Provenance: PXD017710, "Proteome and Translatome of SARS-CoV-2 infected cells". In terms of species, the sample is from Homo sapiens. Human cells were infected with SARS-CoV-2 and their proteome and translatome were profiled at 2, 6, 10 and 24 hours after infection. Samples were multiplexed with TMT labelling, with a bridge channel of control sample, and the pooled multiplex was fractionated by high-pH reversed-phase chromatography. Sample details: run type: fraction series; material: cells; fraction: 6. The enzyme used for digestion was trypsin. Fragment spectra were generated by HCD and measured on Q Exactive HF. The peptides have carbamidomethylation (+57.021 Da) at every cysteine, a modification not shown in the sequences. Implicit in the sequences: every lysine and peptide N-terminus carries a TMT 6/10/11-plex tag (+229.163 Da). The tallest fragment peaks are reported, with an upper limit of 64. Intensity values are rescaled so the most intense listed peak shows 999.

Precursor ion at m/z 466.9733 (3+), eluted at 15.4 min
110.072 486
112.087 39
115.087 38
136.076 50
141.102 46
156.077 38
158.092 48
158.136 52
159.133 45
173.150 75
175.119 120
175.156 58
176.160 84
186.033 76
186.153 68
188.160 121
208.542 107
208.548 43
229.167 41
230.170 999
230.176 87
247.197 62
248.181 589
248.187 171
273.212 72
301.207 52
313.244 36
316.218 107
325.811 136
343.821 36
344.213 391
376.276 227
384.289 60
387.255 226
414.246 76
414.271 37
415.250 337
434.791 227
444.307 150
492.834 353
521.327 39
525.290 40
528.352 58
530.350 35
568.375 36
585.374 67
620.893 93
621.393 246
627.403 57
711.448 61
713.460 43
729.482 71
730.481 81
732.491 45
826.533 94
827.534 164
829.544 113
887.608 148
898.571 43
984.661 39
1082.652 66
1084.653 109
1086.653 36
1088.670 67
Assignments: whole tag 230.170, a1 316.218, b1 344.213, y1 376.276, a2 387.255, b2 415.250, y4++ 444.307, y5++ 492.834, y6++ 528.352, y4 887.608, y5 984.661
Best match: NAPPGKK [very high]
Mods: only the fixed ones; Molecular formula: C55[13C]12H114N13[15N]3O15; Theoretical neutral mass: 1397.8963 Da; Share of listed intensity explained: 38%; Backbone bonds with an ion: 4 of 6; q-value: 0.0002; Source protein: Type 1 phosphatidylinositol 4,5-bisphosphate 4-phosphatase (PIP4P1, Q86T03); Residues: 115-121; Species: Homo sapiens; Measured neutral mass: 1397.898 Da